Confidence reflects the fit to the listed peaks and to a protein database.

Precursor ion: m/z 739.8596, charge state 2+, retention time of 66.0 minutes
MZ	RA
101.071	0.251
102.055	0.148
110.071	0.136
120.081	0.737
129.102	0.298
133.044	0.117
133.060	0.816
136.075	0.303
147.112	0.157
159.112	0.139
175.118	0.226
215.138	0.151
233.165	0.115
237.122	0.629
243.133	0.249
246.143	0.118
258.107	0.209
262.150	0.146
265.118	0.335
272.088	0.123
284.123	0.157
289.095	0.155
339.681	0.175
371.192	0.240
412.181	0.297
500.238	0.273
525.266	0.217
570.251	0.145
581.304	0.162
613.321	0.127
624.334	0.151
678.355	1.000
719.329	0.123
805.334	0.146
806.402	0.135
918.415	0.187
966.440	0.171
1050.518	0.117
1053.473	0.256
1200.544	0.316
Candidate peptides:
1) LEQELFSGGNTGIN, 0.99
Theoretical neutral mass: 1477.7049 Da
Mass error: -0.2 ppm
Backbone bonds with an ion: 7 of 13
Measured neutral mass: 1477.705 Da
Stretches of unproven order: L1-E2, S7-G12
Marked peaks: 101.071 (imm Q); 102.055 (imm E); 120.081 (imm F); 133.060 (y1); 215.138 (a2); 243.133 (b2); 246.143 (y2); 371.192 (b3); 500.238 (b4); 613.321 (b5); 719.329 (y8)

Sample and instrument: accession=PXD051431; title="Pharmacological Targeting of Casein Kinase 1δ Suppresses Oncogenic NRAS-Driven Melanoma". Material from Homo sapiens was analysed. Sample details: material: cells; treatment: bait: FLAG-S-USP46; extract: tandem affinity purification (anti-FLAG then S-protein). Protease used: trypsin. The peptide ions were fragmented by HCD; the mass spectrometer was Q Exactive.